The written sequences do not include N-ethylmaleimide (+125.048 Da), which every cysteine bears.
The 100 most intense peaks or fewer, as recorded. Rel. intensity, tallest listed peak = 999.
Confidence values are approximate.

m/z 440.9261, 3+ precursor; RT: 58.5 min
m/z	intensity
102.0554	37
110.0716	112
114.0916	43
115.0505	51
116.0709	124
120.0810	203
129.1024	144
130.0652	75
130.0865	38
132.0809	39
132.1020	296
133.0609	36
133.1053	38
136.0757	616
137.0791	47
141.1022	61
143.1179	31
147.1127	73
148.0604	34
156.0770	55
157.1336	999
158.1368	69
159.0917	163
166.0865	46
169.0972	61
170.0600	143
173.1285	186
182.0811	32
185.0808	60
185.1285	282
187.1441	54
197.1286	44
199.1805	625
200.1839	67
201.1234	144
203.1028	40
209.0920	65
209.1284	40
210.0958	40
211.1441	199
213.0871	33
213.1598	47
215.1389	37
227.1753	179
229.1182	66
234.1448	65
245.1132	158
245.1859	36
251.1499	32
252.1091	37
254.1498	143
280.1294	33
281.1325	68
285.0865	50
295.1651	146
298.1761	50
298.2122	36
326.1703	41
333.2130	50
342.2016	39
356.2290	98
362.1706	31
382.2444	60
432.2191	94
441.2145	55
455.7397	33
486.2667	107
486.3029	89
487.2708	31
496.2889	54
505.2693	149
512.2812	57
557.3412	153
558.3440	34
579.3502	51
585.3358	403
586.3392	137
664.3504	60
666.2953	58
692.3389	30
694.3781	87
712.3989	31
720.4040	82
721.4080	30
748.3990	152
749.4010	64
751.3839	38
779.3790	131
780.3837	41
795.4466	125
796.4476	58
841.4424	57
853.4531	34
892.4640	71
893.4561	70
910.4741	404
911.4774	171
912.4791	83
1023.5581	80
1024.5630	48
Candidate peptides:
1. AIIIDGK(+114.04)NHLL: high
Mods: a diglycine remnant of ubiquitin on K7
Chemical formula: C59H101N17O17
Mass error: +0.3 ppm
Share of listed intensity explained: 32%
Bonds covered: 8 of 10
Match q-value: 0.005
Protein match: Large ribosomal subunit protein uL13 (rpl-13A, Q27389)
Neutral mass: 1319.756 Da
Cleavage: one end was not made by the enzyme
Identified fragments: {"110.07": "imm. H", "114.09": "y(1)-H2O+", "132.10": "y(1)+", "133.11": "y(1)+ isotope", "157.13": "a(2)+", "158.14": "a(2)+ isotope", "185.13": "b(2)+", "227.18": "y(2)-H2O+", "245.19": "y(2)+", "298.21": "b(3)+", "342.20": "IID internal", "382.24": "y(3)+", "455.74": "y(7)++", "496.29": "y(4)+", "512.28": "y(8)++", "795.45": "y(6)+", "796.45": "y(6)+ isotope", "892.46": "y(7)-H2O+", "910.47": "y(7)+", "911.48": "y(7)+ isotope", "912.48": "y(7)+ 2nd isotope", "1023.56": "y(8)+", "1024.56": "y(8)+ isotope"}

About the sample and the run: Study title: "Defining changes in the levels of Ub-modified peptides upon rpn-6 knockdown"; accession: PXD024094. The biological material was derived from Caenorhabditis elegans. Protease used: trypsin. Precursors were fragmented using HCD; instrument: Q Exactive HF.